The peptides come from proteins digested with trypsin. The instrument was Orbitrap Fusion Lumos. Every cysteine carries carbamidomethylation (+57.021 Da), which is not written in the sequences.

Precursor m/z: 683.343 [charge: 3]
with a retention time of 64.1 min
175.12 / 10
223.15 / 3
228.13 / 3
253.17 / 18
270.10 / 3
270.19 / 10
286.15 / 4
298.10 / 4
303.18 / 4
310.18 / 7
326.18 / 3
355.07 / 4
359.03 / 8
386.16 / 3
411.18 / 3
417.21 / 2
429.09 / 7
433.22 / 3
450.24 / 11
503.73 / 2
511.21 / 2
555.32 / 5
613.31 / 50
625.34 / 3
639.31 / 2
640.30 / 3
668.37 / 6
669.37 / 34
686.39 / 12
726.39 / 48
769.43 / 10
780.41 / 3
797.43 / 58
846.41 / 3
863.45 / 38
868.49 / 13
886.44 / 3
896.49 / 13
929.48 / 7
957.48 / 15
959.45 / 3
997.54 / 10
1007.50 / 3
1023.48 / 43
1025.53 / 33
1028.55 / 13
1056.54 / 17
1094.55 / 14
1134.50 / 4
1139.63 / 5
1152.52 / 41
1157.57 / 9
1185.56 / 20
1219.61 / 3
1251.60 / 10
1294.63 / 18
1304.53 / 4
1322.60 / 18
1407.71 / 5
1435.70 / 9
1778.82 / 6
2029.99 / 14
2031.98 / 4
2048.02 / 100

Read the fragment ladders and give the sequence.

The precursor's neutral mass is 2047.007 Da, given m/z 683.343 and charge 3+.

y series, reading in from the C-terminus, initial value water plus a proton (19.018):
y1 175.12: +156.10 = R
y2 303.18: +128.06 = Q
y3 450.24: +147.06 = F
y4 613.31: +163.07 = Y
y5 726.39: +113.08 = L/I
y6 863.45: +137.06 = H
y7 1023.48: +160.03 = C(+57.02)
y8 1152.52: +129.04 = E
y9 1251.60: +99.08 = V
y? 1778.82: +527.22 = unidentified residues
Between the last y ion and the whole peptide (MH+): 269.19 = a gap that could be L/I + R

b fragments, read from the N-terminus, starting with one proton (1.007):
b2 270.19: +269.18 = a gap that could be L/I + R
b? 555.32: +285.13 = a gap that could be E + R, or V + W
b? 669.37: +114.05 = N
b? 797.43: +128.06 = Q
b? 896.49: +99.06 = V
b? 1025.53: +129.04 = E
b? 1185.56: +160.03 = C(+57.02)
b? 1435.70: +250.14 = a gap that could be H + L/I

Combined: <gap 269.18><gap 285.13>NQVECHLYFQR. These steps give only the mass of each gap. Each L may be isoleucine.

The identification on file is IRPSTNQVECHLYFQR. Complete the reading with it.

IR accounts for the 269.18 gap (calc. 269.185).
PST accounts for the 285.13 gap (calc. 285.132).
Whole peptide: calculated 2047.006 Da, measured 2047.007.

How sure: 99%
Peak annotations: y1 (175.12); internal-QV (228.13); b2-NH3 (253.17); internal-CH-CO (270.10); b2 (270.19); y2-NH3 (286.15); internal-CH (298.10); y2 (303.18); b6-H2O(2+) (326.18); internal-CHL (411.18); y3 (450.24); y7-NH3(2+) (503.73); b5 (555.32); y4 (613.31); b6 (669.37); y5 (726.39); a7 (769.43); b7 (797.43); y6-NH3 (846.41); y6 (863.45); b8 (896.49); y15-NH3(2+) (959.45); a9 (997.54); y7 (1023.48); b9 (1025.53); y8-H2O (1134.50); y8 (1152.52); a10 (1157.57); b10 (1185.56); y9 (1251.60); a12 (1407.71); b12 (1435.70); y14 (1778.82); precursor (2048.02)